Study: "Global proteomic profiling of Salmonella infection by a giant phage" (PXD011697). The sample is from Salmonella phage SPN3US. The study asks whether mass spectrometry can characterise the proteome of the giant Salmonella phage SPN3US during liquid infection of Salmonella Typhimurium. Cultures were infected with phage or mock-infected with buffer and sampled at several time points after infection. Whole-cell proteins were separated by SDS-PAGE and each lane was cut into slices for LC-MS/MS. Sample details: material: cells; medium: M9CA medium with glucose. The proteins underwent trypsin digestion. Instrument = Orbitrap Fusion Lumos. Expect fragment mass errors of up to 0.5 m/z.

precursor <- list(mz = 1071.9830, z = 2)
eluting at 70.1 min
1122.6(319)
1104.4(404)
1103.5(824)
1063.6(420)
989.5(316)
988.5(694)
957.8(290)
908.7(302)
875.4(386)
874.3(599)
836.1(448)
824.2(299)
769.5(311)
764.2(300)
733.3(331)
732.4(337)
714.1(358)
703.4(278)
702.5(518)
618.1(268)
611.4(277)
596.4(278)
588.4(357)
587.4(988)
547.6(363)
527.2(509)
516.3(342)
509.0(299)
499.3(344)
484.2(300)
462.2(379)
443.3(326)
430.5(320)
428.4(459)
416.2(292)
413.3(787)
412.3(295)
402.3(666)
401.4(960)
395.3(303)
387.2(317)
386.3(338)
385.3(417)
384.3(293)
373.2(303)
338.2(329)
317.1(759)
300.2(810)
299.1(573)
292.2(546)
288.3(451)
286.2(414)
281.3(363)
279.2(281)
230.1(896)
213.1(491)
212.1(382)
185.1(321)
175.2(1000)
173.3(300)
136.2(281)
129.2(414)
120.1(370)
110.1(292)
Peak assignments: y1 175.2 | y5 587.4 | y3 401.4 | b2 230.1 | y10 1103.5 | b3-NH3 300.2 | b3 317.1 | y9 988.5 | b3-H2O 299.1 | y6 702.5 | b2-NH3 213.1 | y2 288.3 | y10 isotope 1104.4 | b2-H2O 212.1 | imm(F) 120.1 | y5 isotope 588.4 | y4 516.3 | b7-NH3 732.4 | y9 isotope 989.5 | b4-H2O 412.3 | y3-NH3 384.3 | y17 2+ 957.8 | imm(Y) 136.2 | y6 isotope 703.4
Possible identities:
- QTSLN(deam)GFYQDNGDDADLLR: 0.65
- QTSLNGFYQDN(deam)GDDADLLR: 0.20
Same sequence; the site is what is uncertain.